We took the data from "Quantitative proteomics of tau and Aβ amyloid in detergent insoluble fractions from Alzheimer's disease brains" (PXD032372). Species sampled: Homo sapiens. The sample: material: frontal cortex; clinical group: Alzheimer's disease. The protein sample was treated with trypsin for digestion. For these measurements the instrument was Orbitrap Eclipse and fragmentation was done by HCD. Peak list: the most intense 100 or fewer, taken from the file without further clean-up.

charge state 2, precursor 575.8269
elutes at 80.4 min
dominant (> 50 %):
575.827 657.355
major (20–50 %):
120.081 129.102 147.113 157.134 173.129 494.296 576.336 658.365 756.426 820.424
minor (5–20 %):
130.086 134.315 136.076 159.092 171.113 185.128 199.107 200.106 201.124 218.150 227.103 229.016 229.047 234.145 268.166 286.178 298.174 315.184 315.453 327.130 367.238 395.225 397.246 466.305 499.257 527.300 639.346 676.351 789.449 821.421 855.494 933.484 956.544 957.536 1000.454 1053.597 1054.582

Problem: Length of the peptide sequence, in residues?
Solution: 12 residues long.

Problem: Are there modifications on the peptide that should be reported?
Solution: No.

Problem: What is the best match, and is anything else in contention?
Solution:
- PPTVVPGGDLAK | 0.99

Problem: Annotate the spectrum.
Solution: 657.36 y7+ | 575.83 p++ | 129.10 y1-H2O+ | 756.43 y8+ | 494.30 b5+ | 820.42 b9+ | 147.11 y1+ | 157.13 int(LA-CO) | 527.30 y11++ | 956.54 y10+ | 855.49 y9+ | 199.11 int(PT) | 130.09 y1-NH3+ | 821.42 b9+ M+1 | 395.23 b4+ | 185.13 int(LA) | 298.17 int(PTV) | 466.31 a5+ | 268.17 a3+ | 1053.60 y11+ | 201.12 y2-NH3+ | 327.13 int(PGGD) | 218.15 y2+ | 397.25 int(PTVV) | 171.11 int(PT-CO) | 639.35 y7-H2O+

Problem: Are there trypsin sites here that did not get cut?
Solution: It has none.

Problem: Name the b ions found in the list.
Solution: b4, b5 and b9.

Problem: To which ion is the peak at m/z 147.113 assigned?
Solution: At m/z 147.113: y1+, corresponding to the last residue (K), charge 1+.